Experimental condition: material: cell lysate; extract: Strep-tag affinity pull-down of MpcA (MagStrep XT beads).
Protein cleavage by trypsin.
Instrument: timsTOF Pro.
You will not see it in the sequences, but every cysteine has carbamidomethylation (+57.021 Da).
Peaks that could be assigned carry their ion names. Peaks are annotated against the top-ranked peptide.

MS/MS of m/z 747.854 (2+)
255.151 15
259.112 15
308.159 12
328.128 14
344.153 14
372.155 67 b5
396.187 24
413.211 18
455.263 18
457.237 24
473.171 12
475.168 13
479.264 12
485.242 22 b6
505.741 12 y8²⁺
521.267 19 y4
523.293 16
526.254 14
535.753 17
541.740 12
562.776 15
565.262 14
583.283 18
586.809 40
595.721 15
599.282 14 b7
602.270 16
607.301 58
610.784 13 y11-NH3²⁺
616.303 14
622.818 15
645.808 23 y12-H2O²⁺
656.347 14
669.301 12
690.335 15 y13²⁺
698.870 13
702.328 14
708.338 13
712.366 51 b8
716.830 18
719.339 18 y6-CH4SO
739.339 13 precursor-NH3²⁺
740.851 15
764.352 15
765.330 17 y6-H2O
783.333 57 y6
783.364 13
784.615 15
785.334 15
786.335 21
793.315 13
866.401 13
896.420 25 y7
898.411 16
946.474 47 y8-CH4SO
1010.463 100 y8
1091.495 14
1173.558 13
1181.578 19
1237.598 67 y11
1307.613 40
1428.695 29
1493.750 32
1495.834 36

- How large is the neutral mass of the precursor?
  With 1.00728 as the proton mass, (m/z − 1.00728) × 2 = 1493.693 Da.

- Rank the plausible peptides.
  DAAGGLNIDM[+15.9949]NM[+15.9949]LK
Match probability: 99%

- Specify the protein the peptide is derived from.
  ABC transporter, ATP-binding protein (BruAb1_0941, Q57DH9), residues 128 to 141.

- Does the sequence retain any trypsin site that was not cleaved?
  None were missed.

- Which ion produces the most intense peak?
  Peak at m/z 1010.463, assigned y8: the last 8 residues (NIDMNMLK), charge 1+.